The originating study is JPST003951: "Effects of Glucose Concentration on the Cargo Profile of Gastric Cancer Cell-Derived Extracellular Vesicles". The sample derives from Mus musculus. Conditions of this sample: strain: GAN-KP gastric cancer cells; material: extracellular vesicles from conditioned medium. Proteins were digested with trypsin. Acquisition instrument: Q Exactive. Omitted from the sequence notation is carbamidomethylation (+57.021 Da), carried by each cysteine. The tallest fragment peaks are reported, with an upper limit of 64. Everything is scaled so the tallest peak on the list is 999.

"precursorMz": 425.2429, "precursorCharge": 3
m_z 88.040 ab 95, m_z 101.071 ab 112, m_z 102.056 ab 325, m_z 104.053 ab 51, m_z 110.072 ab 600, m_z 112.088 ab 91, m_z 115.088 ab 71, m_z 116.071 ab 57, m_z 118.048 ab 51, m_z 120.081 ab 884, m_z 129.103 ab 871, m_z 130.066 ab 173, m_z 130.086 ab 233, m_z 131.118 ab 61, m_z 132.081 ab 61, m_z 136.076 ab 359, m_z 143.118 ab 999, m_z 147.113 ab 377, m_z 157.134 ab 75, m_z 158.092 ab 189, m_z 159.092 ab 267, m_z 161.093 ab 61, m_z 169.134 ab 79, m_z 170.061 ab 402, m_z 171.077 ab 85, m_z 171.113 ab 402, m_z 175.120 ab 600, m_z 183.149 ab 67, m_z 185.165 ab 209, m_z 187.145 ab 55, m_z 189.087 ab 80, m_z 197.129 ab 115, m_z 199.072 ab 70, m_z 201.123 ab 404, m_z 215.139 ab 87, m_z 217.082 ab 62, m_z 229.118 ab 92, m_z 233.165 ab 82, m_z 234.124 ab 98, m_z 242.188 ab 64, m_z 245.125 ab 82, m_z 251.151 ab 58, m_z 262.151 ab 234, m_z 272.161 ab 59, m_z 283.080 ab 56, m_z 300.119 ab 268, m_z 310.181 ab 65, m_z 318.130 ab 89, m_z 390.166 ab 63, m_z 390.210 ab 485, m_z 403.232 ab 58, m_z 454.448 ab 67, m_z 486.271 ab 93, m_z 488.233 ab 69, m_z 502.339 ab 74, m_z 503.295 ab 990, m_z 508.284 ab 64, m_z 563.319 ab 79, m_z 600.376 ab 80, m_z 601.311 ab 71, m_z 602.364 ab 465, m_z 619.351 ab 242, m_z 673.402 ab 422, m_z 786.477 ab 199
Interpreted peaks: 175.120 is y1 | 262.151 is y2 | 390.210 is y3 | 503.295 is y4 | 602.364 is y5 | 673.402 is y6 | 786.477 is y7 | 171.113 is b2 | 272.161 is b3 | 488.233 is b5 | 601.311 is b6 | 158.092 is y1-NH3 | 245.125 is y2-NH3 | 486.271 is y4-NH3 | 143.118 is a2 | 300.119 is internal TSE-H2O | 318.130 is internal TSE | 101.071 is immonium Q | 102.056 is immonium E | 112.088 is immonium R-NH3
Best match: AVTSEIAVLQSR (0.99)
PTMs: none
Error: +2.4 ppm
Explained intensity: 46%
Bond coverage: 9 of 11
Measured neutral mass: 1272.707 Da
Residues whose order the peaks leave open: A1-V2, S4-E5